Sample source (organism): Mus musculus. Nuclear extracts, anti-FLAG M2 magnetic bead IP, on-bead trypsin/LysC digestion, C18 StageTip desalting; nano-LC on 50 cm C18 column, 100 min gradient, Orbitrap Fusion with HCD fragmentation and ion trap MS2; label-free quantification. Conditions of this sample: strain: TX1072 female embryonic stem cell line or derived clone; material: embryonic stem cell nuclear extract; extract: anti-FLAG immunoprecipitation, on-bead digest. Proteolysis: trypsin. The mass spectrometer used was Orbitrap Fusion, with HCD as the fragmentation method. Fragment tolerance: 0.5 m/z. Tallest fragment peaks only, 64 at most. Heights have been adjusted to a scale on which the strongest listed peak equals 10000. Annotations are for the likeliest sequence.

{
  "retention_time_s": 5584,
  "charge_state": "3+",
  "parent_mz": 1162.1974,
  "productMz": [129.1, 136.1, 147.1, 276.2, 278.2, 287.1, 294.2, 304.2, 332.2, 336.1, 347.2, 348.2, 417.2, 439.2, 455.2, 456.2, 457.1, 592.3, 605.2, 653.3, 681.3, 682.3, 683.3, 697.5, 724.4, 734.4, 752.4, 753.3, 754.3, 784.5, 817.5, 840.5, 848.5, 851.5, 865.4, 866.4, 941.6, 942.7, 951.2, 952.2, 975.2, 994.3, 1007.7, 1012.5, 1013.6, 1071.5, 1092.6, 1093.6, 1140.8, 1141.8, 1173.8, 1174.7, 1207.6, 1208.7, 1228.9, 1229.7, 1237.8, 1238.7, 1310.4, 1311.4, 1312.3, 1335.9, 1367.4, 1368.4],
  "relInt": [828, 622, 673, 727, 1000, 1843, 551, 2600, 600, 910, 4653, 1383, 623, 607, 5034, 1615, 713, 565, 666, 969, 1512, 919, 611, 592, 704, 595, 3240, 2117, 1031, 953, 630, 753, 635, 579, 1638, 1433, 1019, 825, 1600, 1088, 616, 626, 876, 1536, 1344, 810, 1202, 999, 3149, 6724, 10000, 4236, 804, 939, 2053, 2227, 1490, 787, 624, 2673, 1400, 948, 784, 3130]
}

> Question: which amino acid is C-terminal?
K, lysine.

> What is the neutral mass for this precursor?
3483.570 Da, obtained as 3 × (m/z − 1.00728).

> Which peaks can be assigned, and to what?
y1 +K 147.1
y2 +M 278.2
y5 +NSI 592.3
y7 +TF 840.5
y8 +T 941.6
y10 +HE 1207.6
y14++ 784.5
y17++ +GM[+15.9949]E 951.2
y18++ +L 1007.7
y24++ 1367.4
b2 +FR 304.2
b3 +C[+47.9847] 455.2
b5 +PE 681.3
b6 +A 752.4
b7 +L 865.4
b8 +F 1012.5
y1-H2O 129.1
b2-NH3 287.1
b6-H2O 734.4
a2 276.2
a5 653.3
a6 724.4
b3 13C 456.2

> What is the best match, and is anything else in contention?
#1 FRC[+47.9847]PEALFQPSFLGM[+15.9949]ESCGIHETTFNSIMK [85%]